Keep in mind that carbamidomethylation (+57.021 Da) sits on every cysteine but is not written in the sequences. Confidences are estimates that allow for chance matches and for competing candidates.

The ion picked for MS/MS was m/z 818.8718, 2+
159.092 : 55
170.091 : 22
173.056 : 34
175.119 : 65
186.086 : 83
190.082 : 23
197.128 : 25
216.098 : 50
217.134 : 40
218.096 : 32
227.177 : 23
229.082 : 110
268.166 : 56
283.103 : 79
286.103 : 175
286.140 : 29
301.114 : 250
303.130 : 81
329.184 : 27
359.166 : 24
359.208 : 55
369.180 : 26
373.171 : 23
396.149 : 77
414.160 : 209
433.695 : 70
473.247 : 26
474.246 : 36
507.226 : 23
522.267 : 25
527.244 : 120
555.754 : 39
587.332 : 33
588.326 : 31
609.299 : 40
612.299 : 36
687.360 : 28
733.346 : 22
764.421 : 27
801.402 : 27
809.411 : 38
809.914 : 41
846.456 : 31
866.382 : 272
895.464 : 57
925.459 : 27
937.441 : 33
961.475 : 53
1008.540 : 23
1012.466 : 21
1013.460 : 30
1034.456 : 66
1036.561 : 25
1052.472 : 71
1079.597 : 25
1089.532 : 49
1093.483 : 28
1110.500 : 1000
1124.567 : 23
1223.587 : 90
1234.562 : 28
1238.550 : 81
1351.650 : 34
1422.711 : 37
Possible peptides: {"(+42.01)-ADGQLPFPCSYPSR": 0.99}
PTMs: acetylation on the N-terminus
Molecular formula: C72H105N19O23S
Monoisotopic mass: 1635.7351 Da
Bonds covered: 10 of 13
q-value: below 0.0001
Neutral mass: 1635.729 Da
What each peak is:
173.056,int DG
175.119,y1
186.086,int GQ
229.082,b2
286.103,b3
301.114,int DGQ
359.208,y3
396.149,b4-H2O
414.160,b4
433.695,y7 2+
507.226,y8 2+
522.267,y4
527.244,b5
555.754,y9 2+
609.299,y5
612.299,y10 2+
866.382,y7
1013.460,y8
1093.483,y9-NH3
1110.500,y9
1223.587,y10
1351.650,y11

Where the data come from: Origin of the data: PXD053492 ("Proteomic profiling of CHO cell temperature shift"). The sample was sourced from Cricetulus griseus. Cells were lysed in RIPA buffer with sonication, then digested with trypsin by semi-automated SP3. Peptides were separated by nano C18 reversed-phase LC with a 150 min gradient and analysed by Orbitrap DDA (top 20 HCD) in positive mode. Recorded for this sample: strain: CHO-K1 (monoclonal antibody producing); material: cells; medium: SFM-II; treatment: 37 °C (no shift). The proteins had been digested by trypsin. Setup: Orbitrap Eclipse, HCD.